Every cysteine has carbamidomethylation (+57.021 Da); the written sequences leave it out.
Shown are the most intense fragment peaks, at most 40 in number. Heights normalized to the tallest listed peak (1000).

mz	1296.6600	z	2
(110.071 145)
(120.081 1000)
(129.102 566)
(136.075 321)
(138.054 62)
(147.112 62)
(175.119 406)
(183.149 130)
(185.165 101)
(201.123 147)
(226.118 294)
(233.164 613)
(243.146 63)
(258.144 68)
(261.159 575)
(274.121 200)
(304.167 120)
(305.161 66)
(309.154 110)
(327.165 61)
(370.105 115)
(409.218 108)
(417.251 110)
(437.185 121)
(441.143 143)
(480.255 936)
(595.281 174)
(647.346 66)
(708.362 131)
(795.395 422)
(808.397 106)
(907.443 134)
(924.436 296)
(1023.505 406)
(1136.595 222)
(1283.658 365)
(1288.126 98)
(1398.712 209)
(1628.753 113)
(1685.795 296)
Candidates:
1) FLVGFTNKGTEDFIVESLDASFR [0.99]
Modified residues: none
Chemical formula: C119H178N28O37
Backbone bonds with an ion: 15 of 22
Order not fixed by the main ion series: F1-L2, V3-G4, F5-N7, T10-D12, S21-F22
Annotation: y1 = 175.119, y3 = 409.218, y4 = 480.255, y5 = 595.281, y6 = 708.362, y7 = 795.395, y8 = 924.436, y9 = 1023.505, y10 = 1136.595, y11 = 1283.658, y14 = 1628.753, y15 = 1685.795, y16^2 = 907.443, b2 = 261.159, b4 = 417.251, y2-NH3 = 305.161, b2-H2O = 243.146, b6-H2O = 647.346, a2 = 233.164, precursor-NH3^2 = 1288.126, int(SL) = 201.123, int(VGF) = 304.167, immonium F = 120.081

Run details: Derived from Homo sapiens. Sample conditions: strain: HUVEC (primary human umbilical vein endothelial cells); material: endothelial cells; treatment: interleukin 1-beta; extract: nuclear protein fraction; method: label-free DDA, Q Exactive. For digestion, trypsin was used. The fragmentation method was HCD.